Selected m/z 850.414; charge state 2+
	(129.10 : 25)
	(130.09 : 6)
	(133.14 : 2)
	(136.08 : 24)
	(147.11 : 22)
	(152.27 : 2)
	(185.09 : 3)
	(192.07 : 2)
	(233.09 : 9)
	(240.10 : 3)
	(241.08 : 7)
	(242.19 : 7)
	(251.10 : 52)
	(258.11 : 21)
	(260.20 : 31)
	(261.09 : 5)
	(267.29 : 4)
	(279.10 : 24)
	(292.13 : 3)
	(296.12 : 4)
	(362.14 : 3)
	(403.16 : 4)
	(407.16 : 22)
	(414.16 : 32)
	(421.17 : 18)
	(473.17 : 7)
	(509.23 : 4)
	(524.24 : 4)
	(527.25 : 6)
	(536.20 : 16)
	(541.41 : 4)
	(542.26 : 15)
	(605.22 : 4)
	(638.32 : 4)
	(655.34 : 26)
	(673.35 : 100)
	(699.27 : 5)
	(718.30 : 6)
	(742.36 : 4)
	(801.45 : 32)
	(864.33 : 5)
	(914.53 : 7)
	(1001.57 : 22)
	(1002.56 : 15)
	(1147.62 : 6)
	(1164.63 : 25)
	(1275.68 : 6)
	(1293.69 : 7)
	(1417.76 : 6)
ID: N[+0.9840]YQEYSIKPSNDIK
Probability: 98%
Other candidates: none
Modifications: deamidation on N1 | Molecular formula: C75H114N18O27 | Calculated mass: 1698.8101 Da | Bond coverage: 9 of 13 | Protein: Leucine-rich repeat-containing protein 36 (LRRC36, Q1X8D7) | Residues: 356-369 | Protein's organism: Homo sapiens | Precursor neutral mass: 1698.813 Da | Order taken from the database: N1-Y2, P9-D12
Annotated peaks: y1 +K = 147.11; y2 +I = 260.20; y6 = 673.35; y7 +K = 801.45; y8 +I = 914.53; y9 +S = 1001.57; y10 +Y = 1164.63; y11 +E = 1293.69; b2 +N[+0.9840]Y = 279.10; b3 +Q = 407.16; b4 +E = 536.20; b5 +Y = 699.27; y1-H2O = 129.10; y1-NH3 = 130.09; y2-H2O = 242.19; y6-H2O = 655.34; y10-NH3 = 1147.62; y11-H2O = 1275.68; b2-H2O = 261.09; a2 = 251.10; int PS = 185.09; int QE-H2O = 240.10; int QE = 258.11; int YQ = 292.13; int YQE-H2O = 403.16; int PSND = 414.16; int YQE = 421.17; int PSNDI = 527.25; Imm-Y = 136.08

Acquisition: Species: Homo sapiens. Protein cleavage by trypsin. Fragmentation used: HCD.